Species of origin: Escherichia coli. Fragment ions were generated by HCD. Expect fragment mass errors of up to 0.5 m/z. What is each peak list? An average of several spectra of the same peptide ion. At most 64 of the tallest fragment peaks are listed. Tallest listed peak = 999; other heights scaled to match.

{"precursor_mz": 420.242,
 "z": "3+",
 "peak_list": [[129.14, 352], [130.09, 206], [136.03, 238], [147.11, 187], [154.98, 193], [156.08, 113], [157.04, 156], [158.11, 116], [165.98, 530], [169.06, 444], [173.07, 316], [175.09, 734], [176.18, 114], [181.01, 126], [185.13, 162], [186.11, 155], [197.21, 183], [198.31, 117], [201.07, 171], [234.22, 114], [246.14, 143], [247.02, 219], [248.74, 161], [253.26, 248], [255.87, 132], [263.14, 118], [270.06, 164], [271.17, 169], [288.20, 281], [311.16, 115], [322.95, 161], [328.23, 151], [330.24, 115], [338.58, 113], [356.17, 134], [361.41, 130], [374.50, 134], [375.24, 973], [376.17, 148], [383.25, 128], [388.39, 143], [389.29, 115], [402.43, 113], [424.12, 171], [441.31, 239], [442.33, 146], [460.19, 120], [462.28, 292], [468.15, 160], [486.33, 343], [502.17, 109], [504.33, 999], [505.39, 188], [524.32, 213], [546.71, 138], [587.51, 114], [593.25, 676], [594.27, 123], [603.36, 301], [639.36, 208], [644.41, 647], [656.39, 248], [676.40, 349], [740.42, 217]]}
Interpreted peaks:
y1 175.09
y2 288.20
y3 375.24
y4 504.33
y5 603.36
b2^2 129.14
b3 328.23
b4 441.31
b6 656.39
b9^2 486.33
y2-NH3 271.17
b3-NH3 311.16
b5-H2O 524.32
y3+i 376.17
y4+i 505.39
Possible identities:
1. KQAITNVESIR 0.99
PTMs: none; Bond coverage: 8 of 10; Protein match: Anaerobic glycerol-3-phosphate dehydrogenase subunit C (glpC, P0A996); Residues: 217-227; Protein's organism: Escherichia coli